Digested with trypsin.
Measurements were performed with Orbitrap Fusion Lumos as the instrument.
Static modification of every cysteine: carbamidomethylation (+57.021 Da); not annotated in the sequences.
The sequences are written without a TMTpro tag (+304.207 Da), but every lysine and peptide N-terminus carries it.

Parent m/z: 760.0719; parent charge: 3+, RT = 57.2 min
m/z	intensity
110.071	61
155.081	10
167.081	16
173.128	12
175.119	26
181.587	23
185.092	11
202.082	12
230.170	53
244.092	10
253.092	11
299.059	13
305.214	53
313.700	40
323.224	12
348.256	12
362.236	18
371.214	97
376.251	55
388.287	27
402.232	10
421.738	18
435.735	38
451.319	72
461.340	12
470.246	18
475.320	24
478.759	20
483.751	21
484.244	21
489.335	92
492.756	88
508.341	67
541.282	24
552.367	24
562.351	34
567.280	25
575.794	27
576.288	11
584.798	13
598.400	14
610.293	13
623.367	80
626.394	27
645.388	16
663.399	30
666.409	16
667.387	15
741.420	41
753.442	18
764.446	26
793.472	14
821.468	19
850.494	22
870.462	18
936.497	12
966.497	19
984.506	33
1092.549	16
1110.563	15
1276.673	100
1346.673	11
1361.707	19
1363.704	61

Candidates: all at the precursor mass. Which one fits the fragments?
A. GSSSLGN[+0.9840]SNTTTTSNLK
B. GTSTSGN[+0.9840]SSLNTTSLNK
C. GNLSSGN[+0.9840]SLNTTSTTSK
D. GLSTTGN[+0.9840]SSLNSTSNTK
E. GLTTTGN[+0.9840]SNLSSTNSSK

D fits best.

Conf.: 99%
Peaks accounted for: 305.21 = cleaved tag, 362.24 = b1, 451.32 = y1, 475.32 = b2, 552.37 = y2, 562.35 = b3, 645.39 = b4-H2O, 663.40 = b4, 666.41 = y3, 753.44 = y4, 764.45 = b5, 793.47 = a6, 821.47 = b6, 936.50 = b7, 1092.55 = b9-H2O, 1110.56 = b9